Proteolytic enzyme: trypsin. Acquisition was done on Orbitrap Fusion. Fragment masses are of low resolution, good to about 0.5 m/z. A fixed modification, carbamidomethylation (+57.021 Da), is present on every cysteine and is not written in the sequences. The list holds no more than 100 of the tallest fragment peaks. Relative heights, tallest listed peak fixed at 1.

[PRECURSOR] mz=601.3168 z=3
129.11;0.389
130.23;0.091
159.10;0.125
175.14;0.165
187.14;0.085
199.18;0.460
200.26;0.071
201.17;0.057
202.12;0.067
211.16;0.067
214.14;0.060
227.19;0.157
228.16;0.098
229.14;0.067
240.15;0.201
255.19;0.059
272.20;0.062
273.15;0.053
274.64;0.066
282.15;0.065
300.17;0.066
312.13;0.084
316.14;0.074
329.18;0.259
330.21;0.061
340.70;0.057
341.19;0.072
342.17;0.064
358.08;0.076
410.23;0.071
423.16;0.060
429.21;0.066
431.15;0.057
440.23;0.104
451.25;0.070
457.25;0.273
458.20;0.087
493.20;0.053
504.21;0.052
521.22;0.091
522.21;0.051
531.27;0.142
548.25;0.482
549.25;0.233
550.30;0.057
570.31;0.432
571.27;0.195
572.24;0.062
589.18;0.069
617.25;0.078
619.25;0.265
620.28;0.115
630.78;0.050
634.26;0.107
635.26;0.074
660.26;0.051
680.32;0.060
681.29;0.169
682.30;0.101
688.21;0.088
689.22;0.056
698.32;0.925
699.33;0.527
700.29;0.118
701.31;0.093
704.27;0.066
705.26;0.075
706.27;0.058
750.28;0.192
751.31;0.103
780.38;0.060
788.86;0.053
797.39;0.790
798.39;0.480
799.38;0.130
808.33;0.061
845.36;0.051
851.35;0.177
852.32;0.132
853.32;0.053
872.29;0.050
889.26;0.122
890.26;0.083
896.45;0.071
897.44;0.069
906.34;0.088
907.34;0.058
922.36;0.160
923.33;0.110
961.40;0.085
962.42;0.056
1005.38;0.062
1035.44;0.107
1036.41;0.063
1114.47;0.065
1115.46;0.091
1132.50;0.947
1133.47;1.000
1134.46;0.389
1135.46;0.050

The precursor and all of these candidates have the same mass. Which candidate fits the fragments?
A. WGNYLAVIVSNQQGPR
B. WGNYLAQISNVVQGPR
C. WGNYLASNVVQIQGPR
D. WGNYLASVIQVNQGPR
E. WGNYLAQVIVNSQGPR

WGNYLASNVVQIQGPR, choice C. Totals of matched b and y ions: 13 for A, 13 for B, 18 for C, 15 for D and 12 for E.

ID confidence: very high
Annotated peaks: 698.32 y6; 797.39 y7; 699.33 y6 isotope; 798.39 y7 isotope; 570.31 y5; 457.25 y4; 329.18 y3; 571.27 y5 isotope; 175.14 y1; 159.10 Imm-W; 634.26 b5; 521.22 b4; 688.21 b6-NH3; 906.34 b8; 458.20 y4 isotope; 312.13 y3-NH3; 358.08 b3; 705.26 b6; 896.45 y8; 1005.38 b9; 272.20 y2; 808.33 y15++; 680.32 y6-H2O; 907.34 b8 isotope; 504.21 b4-NH3